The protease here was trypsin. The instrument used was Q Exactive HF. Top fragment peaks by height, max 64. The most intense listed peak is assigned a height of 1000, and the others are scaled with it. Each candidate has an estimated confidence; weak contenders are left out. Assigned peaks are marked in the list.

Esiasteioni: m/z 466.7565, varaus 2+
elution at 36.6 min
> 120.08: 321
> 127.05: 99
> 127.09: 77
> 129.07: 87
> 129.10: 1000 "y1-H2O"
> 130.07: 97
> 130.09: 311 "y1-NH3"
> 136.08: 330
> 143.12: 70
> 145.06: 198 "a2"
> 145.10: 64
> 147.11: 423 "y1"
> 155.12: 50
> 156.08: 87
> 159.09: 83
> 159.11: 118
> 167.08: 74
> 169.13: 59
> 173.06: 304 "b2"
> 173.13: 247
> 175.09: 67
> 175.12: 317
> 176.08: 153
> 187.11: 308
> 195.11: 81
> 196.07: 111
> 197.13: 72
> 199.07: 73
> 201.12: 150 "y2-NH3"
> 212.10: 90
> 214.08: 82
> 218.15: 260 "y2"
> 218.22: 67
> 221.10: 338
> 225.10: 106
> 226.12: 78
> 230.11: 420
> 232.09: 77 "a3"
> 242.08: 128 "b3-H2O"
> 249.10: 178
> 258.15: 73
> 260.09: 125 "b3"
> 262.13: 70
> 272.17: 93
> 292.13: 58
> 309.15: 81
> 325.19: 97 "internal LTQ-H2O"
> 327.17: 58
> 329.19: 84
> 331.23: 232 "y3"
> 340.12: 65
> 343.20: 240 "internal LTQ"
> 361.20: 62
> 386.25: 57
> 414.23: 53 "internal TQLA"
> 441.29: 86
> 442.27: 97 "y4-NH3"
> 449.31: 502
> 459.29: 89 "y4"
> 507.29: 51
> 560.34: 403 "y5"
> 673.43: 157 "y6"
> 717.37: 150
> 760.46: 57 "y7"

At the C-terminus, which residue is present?
It is lysine (K).

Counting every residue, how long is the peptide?
Residues: 9.

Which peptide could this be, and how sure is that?
DGSLTQLAK (confidence 99%)

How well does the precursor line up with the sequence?
Taking 466.7560 as the calculated m/z, the error equals +1.1 ppm.

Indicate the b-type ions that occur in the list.
b2 and b3.